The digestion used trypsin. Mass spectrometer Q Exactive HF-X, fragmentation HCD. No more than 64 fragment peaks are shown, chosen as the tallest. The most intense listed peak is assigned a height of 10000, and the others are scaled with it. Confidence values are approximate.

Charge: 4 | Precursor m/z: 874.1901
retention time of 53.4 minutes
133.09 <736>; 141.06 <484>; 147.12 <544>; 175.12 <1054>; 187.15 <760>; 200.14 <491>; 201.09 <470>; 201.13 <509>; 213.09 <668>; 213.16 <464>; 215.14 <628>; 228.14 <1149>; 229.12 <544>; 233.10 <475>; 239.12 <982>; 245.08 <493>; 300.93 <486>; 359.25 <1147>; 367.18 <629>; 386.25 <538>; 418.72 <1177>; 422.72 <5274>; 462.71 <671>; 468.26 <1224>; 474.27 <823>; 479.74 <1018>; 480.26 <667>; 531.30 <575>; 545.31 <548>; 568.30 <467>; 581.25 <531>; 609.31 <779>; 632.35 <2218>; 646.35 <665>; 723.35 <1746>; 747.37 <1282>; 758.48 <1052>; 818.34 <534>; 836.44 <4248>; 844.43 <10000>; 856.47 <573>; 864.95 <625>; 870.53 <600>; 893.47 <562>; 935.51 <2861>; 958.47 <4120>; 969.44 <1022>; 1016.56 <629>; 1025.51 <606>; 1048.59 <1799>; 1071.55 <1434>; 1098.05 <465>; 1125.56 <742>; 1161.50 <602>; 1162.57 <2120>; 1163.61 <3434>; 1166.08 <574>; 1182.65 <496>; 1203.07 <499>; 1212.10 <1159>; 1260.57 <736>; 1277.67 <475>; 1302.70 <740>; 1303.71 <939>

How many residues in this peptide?
31 residues.

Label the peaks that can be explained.
- 175.12: y1
- 200.14: internal NI-CO
- 201.13: internal ID-CO
- 213.09: internal DP
- 213.16: internal IV
- 228.14: internal NI
- 229.12: internal ID
- 239.12: b2
- 245.08: internal ED
- 359.25: y3
- 367.18: b3
- 418.72: b7++
- 422.72: y8++
- 468.26: b8++
- 474.27: y4
- 479.74: y9++
- 480.26: b4
- 545.31: y5
- 609.31: b5
- 632.35: y6
- 723.35: b6
- 747.37: y7
- 836.44: b7
- 844.43: y8
- 935.51: b8
- 958.47: y9
- 1048.59: b9
- 1071.55: y10
- 1098.05: b19++
- 1162.57: b20++
- 1163.61: b10
- 1166.08: y21++
- 1212.10: b21++

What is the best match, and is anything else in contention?
- THQLENIVIDPVM(ox)VC(cam)KGEDEVLNPDSADALR, probability 0.99

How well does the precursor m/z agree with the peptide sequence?
Calculated m/z 874.1789 implies an error of +12.8 ppm.